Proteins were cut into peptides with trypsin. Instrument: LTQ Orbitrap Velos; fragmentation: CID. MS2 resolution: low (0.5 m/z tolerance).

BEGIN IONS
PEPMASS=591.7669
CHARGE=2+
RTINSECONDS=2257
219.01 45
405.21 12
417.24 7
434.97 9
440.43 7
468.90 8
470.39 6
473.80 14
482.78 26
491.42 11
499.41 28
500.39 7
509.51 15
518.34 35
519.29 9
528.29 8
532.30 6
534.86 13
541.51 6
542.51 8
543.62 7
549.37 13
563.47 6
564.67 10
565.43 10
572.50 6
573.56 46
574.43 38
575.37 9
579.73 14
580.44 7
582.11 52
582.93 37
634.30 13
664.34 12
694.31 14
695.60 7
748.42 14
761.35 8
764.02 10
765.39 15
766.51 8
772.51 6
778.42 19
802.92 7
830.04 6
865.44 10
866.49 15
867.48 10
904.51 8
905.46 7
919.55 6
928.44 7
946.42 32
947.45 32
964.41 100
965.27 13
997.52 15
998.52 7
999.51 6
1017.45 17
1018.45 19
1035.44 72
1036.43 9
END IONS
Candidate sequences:
1. VSTFNDNSVAE - very high, 99%
Chemical formula: C49H75N13O21 | Precursor error: -0.7 ppm | Explained intensity: 40% | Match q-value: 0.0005
Peak identities:
y2 219.01
y4 405.21
b4-H2O 417.24
b5-NH3 532.30
b5 549.37
y6 634.30
b6 664.34
y7 748.42
b7-NH3 761.35
b7 778.42
b8 865.44
b9-H2O 946.42
b9 964.41
b9+i 965.27
b10-H2O 1017.45
b10-NH3 1018.45
b10 1035.44
b10+i 1036.43